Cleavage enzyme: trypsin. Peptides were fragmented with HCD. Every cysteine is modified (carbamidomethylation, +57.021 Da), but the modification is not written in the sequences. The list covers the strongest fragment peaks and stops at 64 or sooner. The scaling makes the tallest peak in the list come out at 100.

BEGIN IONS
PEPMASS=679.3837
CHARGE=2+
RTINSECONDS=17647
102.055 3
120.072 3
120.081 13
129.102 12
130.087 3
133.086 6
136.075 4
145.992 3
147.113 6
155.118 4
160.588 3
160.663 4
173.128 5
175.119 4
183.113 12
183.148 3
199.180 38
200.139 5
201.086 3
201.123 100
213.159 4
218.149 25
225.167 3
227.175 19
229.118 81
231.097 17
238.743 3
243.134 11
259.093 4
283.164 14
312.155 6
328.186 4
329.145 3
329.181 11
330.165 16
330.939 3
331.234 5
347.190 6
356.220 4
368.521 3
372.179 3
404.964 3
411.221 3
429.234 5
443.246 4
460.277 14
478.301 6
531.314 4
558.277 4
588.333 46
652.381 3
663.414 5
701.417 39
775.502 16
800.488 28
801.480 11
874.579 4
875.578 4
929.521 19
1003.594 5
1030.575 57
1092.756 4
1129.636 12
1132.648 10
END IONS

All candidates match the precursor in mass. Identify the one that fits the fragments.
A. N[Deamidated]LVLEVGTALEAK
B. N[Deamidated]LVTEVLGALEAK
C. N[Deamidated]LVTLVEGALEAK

B (N[Deamidated]LVTEVLGALEAK). b and y ions with a match: 9 for A, 15 for B and 12 for C.

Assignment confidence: confident, 99%
Peaks accounted for: 147.113 -> y1; 218.149 -> y2; 347.190 -> y3; 460.277 -> y4; 531.314 -> y5; 588.333 -> y6; 701.417 -> y7; 800.488 -> y8; 929.521 -> y9; 1030.575 -> y10; 1129.636 -> y11; 229.118 -> b2; 328.186 -> b3; 429.234 -> b4; 558.277 -> b5; 129.102 -> y1-H2O; 130.087 -> y1-NH3; 200.139 -> y2-H2O; 329.181 -> y3-H2O; 330.165 -> y3-NH3; 443.246 -> y4-NH3; 411.221 -> b4-H2O; 201.123 -> a2; 201.086 -> internal EA; 213.159 -> internal LV; 231.097 -> internal TE; 243.134 -> internal LE; 102.055 -> immonium E
Another precursor seems to contribute: LLEEVLALFLAK, 2+, precursor 679.92. Ions: 227.175 -> b2; 331.234 -> y3; 356.220 -> b3; 478.301 -> y4; 775.502 -> y7; 874.579 -> y8